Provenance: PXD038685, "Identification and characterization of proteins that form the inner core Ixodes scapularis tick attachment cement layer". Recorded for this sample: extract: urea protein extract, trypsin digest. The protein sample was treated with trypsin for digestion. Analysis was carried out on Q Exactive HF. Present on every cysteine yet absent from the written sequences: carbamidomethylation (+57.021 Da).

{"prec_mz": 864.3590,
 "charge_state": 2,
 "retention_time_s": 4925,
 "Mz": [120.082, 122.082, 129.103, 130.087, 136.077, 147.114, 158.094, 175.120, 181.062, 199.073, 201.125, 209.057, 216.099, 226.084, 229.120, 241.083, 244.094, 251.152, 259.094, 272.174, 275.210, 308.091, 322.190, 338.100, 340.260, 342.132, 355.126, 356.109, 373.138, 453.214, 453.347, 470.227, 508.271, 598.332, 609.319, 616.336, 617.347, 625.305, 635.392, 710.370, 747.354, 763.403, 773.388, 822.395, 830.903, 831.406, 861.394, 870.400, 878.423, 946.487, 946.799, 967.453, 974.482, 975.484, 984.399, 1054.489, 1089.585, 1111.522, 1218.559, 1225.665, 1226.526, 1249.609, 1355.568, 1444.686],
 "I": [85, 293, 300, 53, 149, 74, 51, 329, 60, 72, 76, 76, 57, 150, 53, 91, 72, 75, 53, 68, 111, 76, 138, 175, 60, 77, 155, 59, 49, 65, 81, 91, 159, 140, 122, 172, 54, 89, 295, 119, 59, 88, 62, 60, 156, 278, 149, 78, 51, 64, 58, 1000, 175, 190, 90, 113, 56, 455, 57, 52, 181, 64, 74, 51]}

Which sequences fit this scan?
  ENEEDGSPCTTWFR: 99%

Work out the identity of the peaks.
175.12 y(1) +R | 322.19 y(2) +F | 508.27 y(3) +W | 609.32 y(4) +T | 710.37 y(5) +T | 870.40 y(6) +C | 967.45 y(7) +P | 1054.49 y(8) +S | 1226.53 y(10) +DG | 1355.57 y(11) +E | 244.09 b(2) +EN | 373.14 b(3) +E | 158.09 y(1)-NH3 | 226.08 b(2)-H2O | 355.13 b(3)-H2O | 356.11 b(3)-NH3 | 216.10 a(2) | 120.08 Imm-F

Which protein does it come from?
Putative conserved secreted protein (A0A4D5S1S6, Ixodes scapularis), residues 87 to 100 (other genes whose proteins hold it: 2).

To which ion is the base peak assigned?
m/z 967.453: y(7), the last 7 residues (PCTTWFR), charge 1+.

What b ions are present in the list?
b2 and b3.